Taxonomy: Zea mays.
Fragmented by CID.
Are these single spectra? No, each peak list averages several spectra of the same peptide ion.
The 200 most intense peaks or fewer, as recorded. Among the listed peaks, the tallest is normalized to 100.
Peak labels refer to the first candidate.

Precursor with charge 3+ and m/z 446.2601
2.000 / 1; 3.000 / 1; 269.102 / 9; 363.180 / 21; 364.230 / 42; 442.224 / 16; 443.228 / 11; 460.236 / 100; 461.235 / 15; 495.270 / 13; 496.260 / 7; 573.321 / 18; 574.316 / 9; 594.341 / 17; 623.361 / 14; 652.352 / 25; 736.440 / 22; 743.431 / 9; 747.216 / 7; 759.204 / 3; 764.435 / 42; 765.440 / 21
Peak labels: [(363.180, "y3 +TDK"), (460.236, "y4 +P"), (573.321, "y5 +L"), (743.431, "y7 +GI"), (364.230, "b3 +LLH"), (495.270, "b4 +M"), (594.341, "b5 +V"), (764.435, "b7 +GI"), (442.224, "y4-H2O"), (736.440, "a7"), (269.102, "HM internal"), (461.235, "y4 M+1"), (574.316, "y5 M+1"), (765.440, "b7 M+1")]
Sequences that fit:
#1 LLHMVGILPTDK: confident, 99%
Formula: C61H105N15O16S
Share of listed intensity explained: 84%
Backbone bonds with an ion: 6 of 11
Order taken from the database: L1-H3, G6-I7, T10-K12